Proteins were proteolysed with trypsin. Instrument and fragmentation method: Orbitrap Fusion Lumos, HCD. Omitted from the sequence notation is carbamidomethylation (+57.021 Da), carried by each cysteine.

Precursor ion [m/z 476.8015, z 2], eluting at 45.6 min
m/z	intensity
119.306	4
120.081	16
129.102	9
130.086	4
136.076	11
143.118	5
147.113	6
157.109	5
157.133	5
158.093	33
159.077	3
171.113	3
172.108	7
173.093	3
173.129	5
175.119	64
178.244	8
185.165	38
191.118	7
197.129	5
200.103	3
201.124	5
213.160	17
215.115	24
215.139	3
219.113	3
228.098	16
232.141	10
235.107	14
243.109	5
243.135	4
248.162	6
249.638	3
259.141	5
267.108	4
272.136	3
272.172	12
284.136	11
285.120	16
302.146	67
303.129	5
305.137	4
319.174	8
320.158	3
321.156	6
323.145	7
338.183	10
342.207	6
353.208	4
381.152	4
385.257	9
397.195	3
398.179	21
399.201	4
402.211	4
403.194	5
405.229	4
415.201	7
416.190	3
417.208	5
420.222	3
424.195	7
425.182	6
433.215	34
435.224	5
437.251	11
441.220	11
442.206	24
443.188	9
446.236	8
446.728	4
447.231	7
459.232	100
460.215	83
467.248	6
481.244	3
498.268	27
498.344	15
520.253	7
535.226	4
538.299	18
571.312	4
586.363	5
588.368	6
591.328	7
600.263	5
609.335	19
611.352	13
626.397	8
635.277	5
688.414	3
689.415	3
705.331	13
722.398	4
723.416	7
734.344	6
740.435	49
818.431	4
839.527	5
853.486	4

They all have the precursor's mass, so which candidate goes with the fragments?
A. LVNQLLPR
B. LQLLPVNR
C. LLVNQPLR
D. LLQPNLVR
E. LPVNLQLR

Answer: A
Matched ions (b and y): 7 for A, 1 for B, 2 for C, 1 for D and 1 for E.

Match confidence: secure
Peak assignments:
m/z 175.119: y1
m/z 740.435: y6
m/z 185.165: a2
m/z 158.093: y1-NH3
m/z 213.160: b2
m/z 498.344: y4
m/z 272.172: y2
m/z 437.251: b4-H2O
m/z 385.257: y3
m/z 626.397: y5
m/z 723.416: y6-NH3
m/z 157.109: y1-H2O